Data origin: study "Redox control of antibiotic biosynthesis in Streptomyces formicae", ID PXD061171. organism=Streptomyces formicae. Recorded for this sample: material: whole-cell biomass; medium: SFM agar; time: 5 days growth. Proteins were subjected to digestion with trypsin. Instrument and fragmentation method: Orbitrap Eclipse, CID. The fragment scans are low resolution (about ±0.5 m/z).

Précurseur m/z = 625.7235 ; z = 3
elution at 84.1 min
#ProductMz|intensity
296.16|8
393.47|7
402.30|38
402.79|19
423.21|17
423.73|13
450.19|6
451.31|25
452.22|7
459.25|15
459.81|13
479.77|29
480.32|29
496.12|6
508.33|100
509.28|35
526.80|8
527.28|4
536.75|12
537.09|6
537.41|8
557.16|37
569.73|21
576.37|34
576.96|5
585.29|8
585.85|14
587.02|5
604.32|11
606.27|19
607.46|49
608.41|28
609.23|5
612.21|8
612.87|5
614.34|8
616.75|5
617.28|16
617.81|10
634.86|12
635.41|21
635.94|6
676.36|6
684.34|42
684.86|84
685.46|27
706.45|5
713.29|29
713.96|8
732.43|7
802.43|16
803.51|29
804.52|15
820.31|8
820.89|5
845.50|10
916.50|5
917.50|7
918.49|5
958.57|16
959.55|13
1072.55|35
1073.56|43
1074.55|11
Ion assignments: y5^2 at 402.30; y1 at 451.31; y1+i at 452.22; y6^2 at 459.25; b6^2 at 479.77; y2 at 508.33; y2+i at 509.28; b7^2 at 536.75; a3 at 576.37; b8^2 at 585.29; b3 at 604.32; y3 at 607.46; b9^2 at 634.86; b10^2 at 684.86; y4 at 706.45; b4 at 732.43; y5 at 803.51; y5+i at 804.52; b5 at 845.50; y6 at 917.50; y6+i at 918.49; b6 at 958.57; b7 at 1072.55
Sequence: (+304.21)-VAEQLLNPVVGK(+304.21)
How sure: almost certain, 99%
PTMs: a TMTpro tag on the N-terminus and a TMTpro tag on K12
Error: +0.0 ppm
Share of listed intensity explained: 51%
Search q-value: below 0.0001
Source protein: Putative methyltransferase (KY5_2382c, A0A291Q6J2)
Location: 216-227
Taxon: Streptomyces formicae
Order taken from the database: V1-E3